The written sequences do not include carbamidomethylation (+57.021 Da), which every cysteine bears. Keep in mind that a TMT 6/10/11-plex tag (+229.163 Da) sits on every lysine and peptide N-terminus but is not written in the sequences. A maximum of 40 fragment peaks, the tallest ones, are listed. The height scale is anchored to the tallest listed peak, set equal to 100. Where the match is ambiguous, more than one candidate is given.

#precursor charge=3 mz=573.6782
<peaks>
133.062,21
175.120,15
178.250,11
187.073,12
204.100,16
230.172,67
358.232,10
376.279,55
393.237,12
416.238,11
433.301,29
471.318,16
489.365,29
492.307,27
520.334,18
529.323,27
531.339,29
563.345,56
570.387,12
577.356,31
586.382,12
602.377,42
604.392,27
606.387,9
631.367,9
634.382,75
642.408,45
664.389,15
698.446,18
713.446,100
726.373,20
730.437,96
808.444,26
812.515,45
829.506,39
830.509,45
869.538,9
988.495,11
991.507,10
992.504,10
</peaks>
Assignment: GEILAVVGSSGSGK (near certain, 99%)
Mods: only the fixed ones | Theoretical neutral mass: 1717.9980 Da | Mass error: +8.6 ppm | Matched intensity: 40% | Bond coverage: 11 of 13 | Measured neutral mass: 1718.013 Da
Fragment ions: 376.279 [y1]; 433.301 [y2]; 520.334 [y3]; 577.356 [y4]; 664.389 [y5]; 808.444 [y7]; 416.238 [b2]; 529.323 [b3]; 642.408 [b4]; 713.446 [b5]; 812.515 [b6]; 230.172 [intact tag]

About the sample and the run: Source organism: Desulfitobacterium hafniense DCB-2. Sample conditions: strain: DCB-2; material: cells; extract: OFF-Gel peptide fraction; fraction: 06. The protein sample was treated with trypsin for digestion. Acquired on Orbitrap Fusion Lumos with HCD.